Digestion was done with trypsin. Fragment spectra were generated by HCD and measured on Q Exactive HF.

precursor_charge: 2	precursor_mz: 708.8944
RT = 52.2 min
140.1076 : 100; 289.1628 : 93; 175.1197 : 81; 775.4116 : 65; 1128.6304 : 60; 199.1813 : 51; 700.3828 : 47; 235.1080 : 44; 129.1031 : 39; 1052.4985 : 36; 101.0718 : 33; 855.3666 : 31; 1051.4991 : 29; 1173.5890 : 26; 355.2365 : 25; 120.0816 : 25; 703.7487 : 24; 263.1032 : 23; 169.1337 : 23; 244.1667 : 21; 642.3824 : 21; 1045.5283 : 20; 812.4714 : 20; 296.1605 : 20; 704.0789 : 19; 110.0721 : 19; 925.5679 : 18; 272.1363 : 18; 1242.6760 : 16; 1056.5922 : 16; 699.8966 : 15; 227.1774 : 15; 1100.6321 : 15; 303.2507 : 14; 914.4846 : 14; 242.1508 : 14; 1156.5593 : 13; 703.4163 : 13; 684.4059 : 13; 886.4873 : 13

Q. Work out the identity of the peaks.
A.
101.07,Q immonium
120.08,F immonium
175.12,y1
199.18,a2
227.18,b2
242.15,int(IQ)
272.14,y2-NH3
289.16,y2
355.24,b3
642.38,b5
699.90,prec-H2O²⁺
700.38,prec-NH3²⁺
775.41,y6
886.49,b7
914.48,y7-NH3
1045.53,y8-NH3
1100.63,a9
1128.63,b9
1173.59,y9-NH3
1242.68,b10

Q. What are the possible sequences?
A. LIQMRPFLENR
Posterior probability: 0.99

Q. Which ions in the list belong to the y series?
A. y1, y2 and y6.

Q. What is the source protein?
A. DNA polymerase delta subunit 2 (POLD2, P49005), residues 58 to 68.

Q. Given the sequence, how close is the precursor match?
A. Calculated m/z: 708.8926; error: +2.5 ppm.

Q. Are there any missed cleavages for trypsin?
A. No missed sites.